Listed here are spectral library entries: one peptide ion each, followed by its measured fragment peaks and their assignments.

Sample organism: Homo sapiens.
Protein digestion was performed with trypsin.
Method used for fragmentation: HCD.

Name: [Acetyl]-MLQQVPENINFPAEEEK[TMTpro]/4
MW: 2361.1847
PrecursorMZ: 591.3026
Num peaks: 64
120.0807 848 imm. F
136.0754 185
141.1020 248 internal-PA-CO
146.0632 252 a1
159.0914 144
169.0970 321 internal-PA
174.0582 120 b1
183.1126 72
195.0762 65
199.1077 54 internal-PE-CO
200.1392 140 internal-QV-CO
201.0868 55 internal-AE
213.0869 80
226.1644 88 y1++
227.1025 125 internal-PE
228.1341 140 internal-QV
230.1714 88
231.0970 65 internal-EE-CO
234.1234 112
240.0975 87
241.0818 151 internal-EE-H2O
242.1497 518 internal-LQ
257.1243 204 internal-QQ
259.0919 81 internal-EE
281.6805 174 y2-H2O++
287.1421 204 b2
298.1393 262 internal-PAE
304.1680 65
305.2151 178 whole tag
341.1454 355 internal-PEN
353.1822 94
356.1928 80 internal-QQV
370.2083 319 internal-LQQ
388.2889 110
415.2007 116 b3
426.2344 85
427.1813 91 internal-PAEE
451.3211 999 y1
454.2287 134 internal-QVPE
469.2766 129 internal-LQQV
494.7687 59 y6-H2O++
503.7720 145 y6++
508.3421 144
515.3519 56
534.3188 70
543.2588 179 b4
551.2432 105
562.3528 148 y2-H2O
568.2693 162 internal-PENIN
580.3632 515 y2
586.3877 175
635.3682 65
642.3258 100 b5
691.3959 93 y3-H2O
698.3132 71
699.4714 157
709.4050 283 y3
715.3386 161 internal-PENINF
820.4383 89 y4-H2O
838.4481 206 y4
846.5406 59
865.4733 65
909.4863 163 y5
1006.5380 203 y6
How sure: high

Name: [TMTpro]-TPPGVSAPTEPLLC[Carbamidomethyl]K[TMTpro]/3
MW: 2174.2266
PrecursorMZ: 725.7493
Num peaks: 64
110.0712 93
120.0807 90
136.0754 98
169.0968 62 internal-AP
171.1125 140 internal-PT-CO
175.1187 113
181.0969 436 internal-PT-H2O
183.1489 352 internal-PL-CO
199.1075 215 internal-PT
211.1439 310 internal-PL
212.1028 66
213.0869 48
230.1712 138
243.1559 62
252.1340 79 internal-PPG
252.1608 49
282.1451 52
284.1240 46
300.1552 53
305.2151 178 whole tag
306.1790 71 y2++
310.1395 333 internal-PTE-H2O
323.1714 50
323.2068 80
324.2289 73 internal-PLL
327.1890 47
328.1499 204 internal-PTE
351.2021 122 internal-PPGV
362.2366 78
378.2681 54 a1
378.7333 75
388.2516 56
388.2886 77
406.2628 873 b1
413.2437 182
418.2994 56
420.2227 165
422.2487 150
425.2021 49 internal-PTEP
434.7650 60
438.2337 129 internal-PPGVS
448.7618 106
451.3205 572 y1
467.7895 203 y5++
481.2758 136
491.2567 103
509.2708 211 internal-PPGVSA
538.2854 45 internal-PTEPL
611.3506 999 y2
657.3891 486 b4
661.4577 75
711.4014 79
728.4630 75 a5
756.4572 257 b5
808.4168 49
825.4779 184 b6-H2O
836.4104 93
837.5161 148 y4
843.4879 279 b6
886.5334 96 a7
896.5158 168 b7-H2O
914.5265 577 b7
934.5708 697 y5
1261.7174 89 y8
How sure: high

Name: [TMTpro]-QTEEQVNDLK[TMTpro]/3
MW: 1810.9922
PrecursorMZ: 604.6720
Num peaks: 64
110.0713 641
136.0755 175
147.0762 61
159.0914 246
175.1188 95
183.1126 54
213.0866 53
214.1186 43 internal-VN
227.7574 46
230.0771 92 internal-ND
230.1708 158
232.1403 86
233.1799 69
240.0978 164 internal-EQ-H2O
241.0819 93 internal-EE-H2O
258.1089 77 internal-EQ
258.6588 81
259.0920 57 internal-EE
305.2149 230 whole tag
322.2431 48
323.1802 117
323.2257 105
329.1447 41 internal-VND
388.2883 102
397.2082 57
405.2803 47 a1
420.2451 66
433.2738 467 b1
446.5534 43
448.7318 48
451.3205 999 y1
455.5510 46
464.3044 61
468.7836 130
491.2963 49
492.2984 160
506.3286 42 a2
513.2538 96
516.3106 118 b2-H2O
534.3211 322 b2
538.3522 220
564.4044 338 y2
577.3882 91
578.7715 79
614.2896 143
614.7919 145
635.3675 69 a3
645.3497 51 b3-H2O
663.3631 527 b3
668.8212 42
669.3254 72
679.4316 178 y3
682.8190 67
764.4143 96 a4
776.4528 66 y4-NH3
792.4042 449 b4
793.4947 145
794.4807 187
809.4310 50
892.4717 50 a5
893.4708 51 a5 isotope
920.4633 325 b5
921.4651 368 b5 isotope
979.4742 80
How sure: high

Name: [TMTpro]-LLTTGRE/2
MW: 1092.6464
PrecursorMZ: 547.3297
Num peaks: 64
112.0866 79 imm. R-NH3
115.0864 86
148.0601 72 y1
172.1072 52
175.1183 48
197.1028 106
203.1021 43
230.1714 64
287.1341 232 y2-NH3
298.1499 100
305.2145 83 whole tag
344.1556 77 y3-NH3
361.1820 90 y3
390.3040 92 a1
399.1978 52
418.2989 327 b1
445.2024 88 y4-NH3
459.8057 40
460.7968 43
462.2266 75 y4
473.8037 116 b6++
482.8085 930
525.3158 76
531.3824 305 b2
538.3276 57 p-H2O++
563.2760 112 y5
614.4191 93 b3-H2O
632.4294 203 b3
659.3330 53 y6-NH3
676.3588 182 y6
715.4674 39 b4-H2O
733.4782 63 b4
785.4613 48
786.4517 57
789.4427 93
790.4979 68 b5
791.4770 60
802.4748 61
803.4719 193
804.4713 249
807.4756 201
846.4659 40
861.4815 52
864.4875 146
887.4955 43
888.4863 60
892.5012 50
894.5036 76
914.4913 59
915.4904 205
918.5014 95
919.5015 142
920.5038 161
921.5074 174
931.5167 325
932.5140 886
933.5129 999
936.5238 835
938.5313 929
960.5104 44
963.5184 39
964.5164 64
965.5237 65
967.5261 59
How sure: high